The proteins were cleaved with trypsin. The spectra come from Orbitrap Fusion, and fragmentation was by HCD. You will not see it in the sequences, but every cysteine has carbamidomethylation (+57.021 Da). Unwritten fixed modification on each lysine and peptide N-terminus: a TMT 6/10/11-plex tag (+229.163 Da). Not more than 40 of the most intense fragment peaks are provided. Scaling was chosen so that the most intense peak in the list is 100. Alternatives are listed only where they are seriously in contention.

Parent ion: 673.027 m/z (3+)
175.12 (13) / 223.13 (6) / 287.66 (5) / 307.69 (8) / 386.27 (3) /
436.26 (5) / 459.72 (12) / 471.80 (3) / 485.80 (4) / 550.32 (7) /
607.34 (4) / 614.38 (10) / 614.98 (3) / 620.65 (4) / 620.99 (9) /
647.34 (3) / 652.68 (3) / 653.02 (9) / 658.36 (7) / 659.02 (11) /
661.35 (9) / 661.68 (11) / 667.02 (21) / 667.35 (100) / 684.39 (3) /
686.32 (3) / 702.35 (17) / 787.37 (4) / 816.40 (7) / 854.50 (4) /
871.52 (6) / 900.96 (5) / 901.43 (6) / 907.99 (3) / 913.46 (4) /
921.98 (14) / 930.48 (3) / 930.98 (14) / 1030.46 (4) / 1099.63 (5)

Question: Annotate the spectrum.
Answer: 175.12 is y1, 223.13 is y3++, 287.66 is y4++, 307.69 is b3++, 386.27 is b1, 436.26 is b6++, 459.72 is y7++, 485.80 is b7++, 550.32 is b8++, 607.34 is b9++, 614.38 is b3, 667.02 is precursor-H2O+++, 667.35 is precursor-NH3+++, 684.39 is b4-NH3, 686.32 is y5-NH3, 702.35 is y12++, 787.37 is y6-NH3, 816.40 is y14++, 854.50 is b6-NH3, 871.52 is b6, 913.46 is b14-NH3++, 921.98 is b14++, 1030.46 is y8-NH3, 1099.63 is b8

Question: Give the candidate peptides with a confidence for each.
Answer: {"RLDSIGVENTEENRR": "99%"}

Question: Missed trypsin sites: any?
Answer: 2 in total, after R1 and R14.

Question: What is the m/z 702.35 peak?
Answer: m/z 702.35 is assigned as y12++, that is, the last 12 residues (SIGVENTEENRR), charge 2+.

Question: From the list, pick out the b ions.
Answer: b1, b3, b6, b7, b8, b9 and b14.